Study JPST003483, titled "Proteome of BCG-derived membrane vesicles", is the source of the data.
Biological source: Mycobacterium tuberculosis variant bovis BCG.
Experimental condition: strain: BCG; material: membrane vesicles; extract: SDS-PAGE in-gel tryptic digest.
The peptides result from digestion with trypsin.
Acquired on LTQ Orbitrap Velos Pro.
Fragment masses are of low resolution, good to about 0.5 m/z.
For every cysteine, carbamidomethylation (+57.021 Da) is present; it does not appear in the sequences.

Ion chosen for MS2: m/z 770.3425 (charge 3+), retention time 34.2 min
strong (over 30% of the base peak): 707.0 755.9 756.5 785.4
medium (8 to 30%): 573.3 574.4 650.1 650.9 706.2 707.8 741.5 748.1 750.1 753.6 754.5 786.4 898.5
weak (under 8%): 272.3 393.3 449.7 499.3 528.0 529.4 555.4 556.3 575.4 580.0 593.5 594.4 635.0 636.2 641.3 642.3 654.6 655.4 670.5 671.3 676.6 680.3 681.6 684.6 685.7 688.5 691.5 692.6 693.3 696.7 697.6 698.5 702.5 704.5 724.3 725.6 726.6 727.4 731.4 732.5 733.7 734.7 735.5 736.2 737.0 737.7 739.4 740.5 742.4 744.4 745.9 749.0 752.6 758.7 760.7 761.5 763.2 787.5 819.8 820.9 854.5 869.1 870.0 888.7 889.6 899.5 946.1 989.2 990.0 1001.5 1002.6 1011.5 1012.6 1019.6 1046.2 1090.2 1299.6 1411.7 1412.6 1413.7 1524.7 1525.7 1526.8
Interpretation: GFQSIHESDMLLLPDPETAR with an iron(III) ion in place of three protons (+52.911 Da); the site is not settled, 0.90
Source protein: Glutamine synthetase (glnA1, P9WN39)
Taxon: Mycobacterium tuberculosis
Identified fragments: 755.9 is y13++, 785.4 is y7, 573.3 is y5, 650.1 is b11++, 706.2 is b12++, 786.4 is y7 M+1, 574.4 is y5 M+1, 898.5 is y8, 753.6 is b13-H2O++, 393.3 is y7++, 899.5 is y8 M+1, 1011.5 is y9, 989.2 is y17++, 1012.6 is y9 M+1, 688.5 is y6, 869.1 is b15++, 1411.7 is b12, 1412.6 is b12 M+1